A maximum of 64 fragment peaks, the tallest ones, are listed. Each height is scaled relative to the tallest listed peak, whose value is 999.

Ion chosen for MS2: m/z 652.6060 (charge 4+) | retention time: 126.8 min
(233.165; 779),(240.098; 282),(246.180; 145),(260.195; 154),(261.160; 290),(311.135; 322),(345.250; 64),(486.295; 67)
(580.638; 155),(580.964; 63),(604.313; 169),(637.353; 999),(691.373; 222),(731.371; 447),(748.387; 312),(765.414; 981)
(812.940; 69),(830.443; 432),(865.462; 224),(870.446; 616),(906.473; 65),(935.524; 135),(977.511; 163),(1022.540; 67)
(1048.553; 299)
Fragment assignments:
- 246.18: y(2)
- 345.25: y(3)
- 637.35: y(5)
- 765.41: y(6)
- 935.52: y(8)
- 1022.54: y(9)
- 261.16: b(2)
- 865.46: b(17)²⁺
- 748.39: y(6)-NH3
- 977.51: b(19)-NH3²⁺
- 233.17: a(2)
Candidate sequences:
1) FLEENAKKPGVVTTASGLQYEVVK - 90%
Formula: C118H191N29O37; Monoisotopic mass: 2606.3956 Da; Mass error: -0.3 ppm; Intensity explained: 55%; Cleavages seen: 8 of 23; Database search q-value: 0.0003; Residues the ladder does not order: F1-L2, E3-A15, Y20-E21, V23-K24

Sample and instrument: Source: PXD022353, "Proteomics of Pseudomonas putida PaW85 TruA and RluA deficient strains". The analysed material came from Pseudomonas putida KT2440. Conditions of this sample: strain: PaW85 (KT2440 isogenic); material: whole cells; genotype: rluA deletion; medium: M9 glucose + casamino acids; time: mid-log phase. Protein cleavage by trypsin. Mass spectrometer used: LTQ Orbitrap XL.